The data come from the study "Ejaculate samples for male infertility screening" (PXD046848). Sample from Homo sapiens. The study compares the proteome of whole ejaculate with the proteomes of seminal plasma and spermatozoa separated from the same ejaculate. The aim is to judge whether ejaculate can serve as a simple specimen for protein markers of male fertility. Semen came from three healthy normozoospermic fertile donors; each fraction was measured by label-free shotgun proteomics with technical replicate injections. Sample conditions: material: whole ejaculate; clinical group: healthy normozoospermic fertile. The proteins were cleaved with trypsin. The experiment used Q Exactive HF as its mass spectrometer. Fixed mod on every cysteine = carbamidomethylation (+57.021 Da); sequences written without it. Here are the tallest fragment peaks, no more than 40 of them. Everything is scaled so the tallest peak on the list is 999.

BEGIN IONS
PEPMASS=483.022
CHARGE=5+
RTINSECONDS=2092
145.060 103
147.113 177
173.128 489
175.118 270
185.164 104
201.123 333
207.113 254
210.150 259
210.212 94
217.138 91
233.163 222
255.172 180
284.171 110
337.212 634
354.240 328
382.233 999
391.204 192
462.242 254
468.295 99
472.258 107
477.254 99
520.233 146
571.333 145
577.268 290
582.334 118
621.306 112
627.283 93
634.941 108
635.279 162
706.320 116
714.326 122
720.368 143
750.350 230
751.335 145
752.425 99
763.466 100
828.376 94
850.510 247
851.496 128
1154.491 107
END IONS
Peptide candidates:
  GSFSIQHTYHVDIN[Ammonia-loss]DHDWTR [40%]
Ions assigned: 175.118 y1; 462.242 y3; 577.268 y4; 714.326 y5; 520.233 y8^2; 1154.491 y9; 627.283 y10^2; 145.060 b2